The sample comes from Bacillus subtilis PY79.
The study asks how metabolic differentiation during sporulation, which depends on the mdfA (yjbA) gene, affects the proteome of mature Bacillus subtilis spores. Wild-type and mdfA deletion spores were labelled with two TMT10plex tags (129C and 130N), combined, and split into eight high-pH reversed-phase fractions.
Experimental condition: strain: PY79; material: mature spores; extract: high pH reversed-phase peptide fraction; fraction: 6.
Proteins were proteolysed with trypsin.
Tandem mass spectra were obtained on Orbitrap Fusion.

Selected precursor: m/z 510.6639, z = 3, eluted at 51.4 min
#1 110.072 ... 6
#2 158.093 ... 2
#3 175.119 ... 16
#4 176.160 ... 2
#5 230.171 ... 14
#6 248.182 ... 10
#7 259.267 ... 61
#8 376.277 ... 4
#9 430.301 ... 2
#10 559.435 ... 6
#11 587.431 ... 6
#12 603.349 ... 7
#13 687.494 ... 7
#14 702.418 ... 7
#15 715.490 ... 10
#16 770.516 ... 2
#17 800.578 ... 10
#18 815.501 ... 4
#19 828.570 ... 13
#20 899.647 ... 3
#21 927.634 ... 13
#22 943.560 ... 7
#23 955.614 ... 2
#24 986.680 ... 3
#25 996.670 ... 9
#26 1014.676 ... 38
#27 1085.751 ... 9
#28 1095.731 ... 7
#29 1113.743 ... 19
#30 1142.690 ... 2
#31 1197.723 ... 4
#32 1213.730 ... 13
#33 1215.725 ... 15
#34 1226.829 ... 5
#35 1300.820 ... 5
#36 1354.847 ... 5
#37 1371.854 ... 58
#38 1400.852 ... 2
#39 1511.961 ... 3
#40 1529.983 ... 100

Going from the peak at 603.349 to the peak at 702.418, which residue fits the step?
The interval measures 99.069 and matches valine (V), residue mass 99.068.

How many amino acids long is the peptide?
Residues: 9.

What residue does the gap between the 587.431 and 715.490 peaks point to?
The gap equals 128.059 and corresponds to glutamine (Q), which has a residue mass of 128.059.

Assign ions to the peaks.
y1 +R = 175.119, y5 = 603.349, y6 +V = 702.418, y7 +L = 815.501, y8 +Q = 943.560, b1 +[+229.1629]-K[+229.1629] = 587.431, b2 +Q = 715.490, b3 +L = 828.570, b4 +V = 927.634, b5 +S = 1014.676, b6 +V = 1113.743, b7 +I = 1226.829, y1-NH3 = 158.093, b5-H2O = 996.670, b6-H2O = 1095.731, a1 = 559.435, a2 = 687.494, a3 = 800.578, a4 = 899.647, a5 = 986.680, a6 = 1085.751, p = 1529.983, intact tag = 230.171

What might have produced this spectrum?
[+229.1629]-K[+229.1629]QLVSVIER
Reliability: 0.99

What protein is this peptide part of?
Iron-sulfur cluster assembly protein SufD (sufD, O32165), residues 426 to 434.